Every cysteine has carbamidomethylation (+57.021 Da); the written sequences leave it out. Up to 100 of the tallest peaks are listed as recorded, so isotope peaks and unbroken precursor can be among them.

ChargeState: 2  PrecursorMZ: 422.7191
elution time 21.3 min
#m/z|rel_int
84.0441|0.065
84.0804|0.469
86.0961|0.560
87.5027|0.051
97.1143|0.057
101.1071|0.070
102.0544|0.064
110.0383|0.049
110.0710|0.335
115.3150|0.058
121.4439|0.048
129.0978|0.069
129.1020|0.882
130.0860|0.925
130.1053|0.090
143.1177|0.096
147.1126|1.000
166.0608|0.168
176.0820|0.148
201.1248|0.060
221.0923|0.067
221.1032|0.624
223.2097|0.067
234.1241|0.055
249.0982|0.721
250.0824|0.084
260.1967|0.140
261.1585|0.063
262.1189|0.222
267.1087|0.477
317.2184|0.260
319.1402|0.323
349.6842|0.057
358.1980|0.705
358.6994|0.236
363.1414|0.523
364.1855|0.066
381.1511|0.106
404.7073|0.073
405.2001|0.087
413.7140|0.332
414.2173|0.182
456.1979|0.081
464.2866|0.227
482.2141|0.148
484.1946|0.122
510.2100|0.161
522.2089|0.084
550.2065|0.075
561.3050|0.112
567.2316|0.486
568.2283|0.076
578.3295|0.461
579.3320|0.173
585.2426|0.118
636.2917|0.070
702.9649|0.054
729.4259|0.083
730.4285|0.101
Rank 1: EHNFGLK (very strong)
PTMs: none
Monoisotopic mass: 843.4239 Da
Intensity explained: 79%
Bonds covered: 6 of 6
Protein: Uncharacterized protein (CTI18_12820, A0A2G8I8C7)
Location: 102-108
Stretches of unproven order: none
Marked peaks: 84.0441 (imm E-18); 84.0804 (imm K-17); 86.0961 (imm L/I); 101.1071 (imm K); 102.0544 (a1); 110.0710 (imm H); 129.1020 (y1-18); 130.0860 (y1-17); 130.1053 (y1-18 iso1); 147.1126 (y1); 234.1241 (internal NF-28); 249.0982 (b2-18); 260.1967 (y2); 262.1189 (internal NF); 267.1087 (b2); 317.2184 (y3); 319.1402 (internal NFG); 349.6842 (y6-17^2); 358.1980 (y6^2); 358.6994 (y6^2 iso1); 363.1414 (b3-18); 381.1511 (b3); 413.7140 (p-18^2); 414.2173 (p-18^2 iso1); 456.1979 (internal HNFG); 464.2866 (y4); 510.2100 (b4-18); 561.3050 (y5-17); 567.2316 (b5-18); 578.3295 (y5); 579.3320 (y5 iso1); 585.2426 (b5)

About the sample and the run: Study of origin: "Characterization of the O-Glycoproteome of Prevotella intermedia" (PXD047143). Source organism: Prevotella intermedia ATCC 25611 = DSM 20706. Recorded for this sample: strain: ATCC 25611. Proteins were digested with trypsin. Data were collected on Orbitrap Fusion Lumos.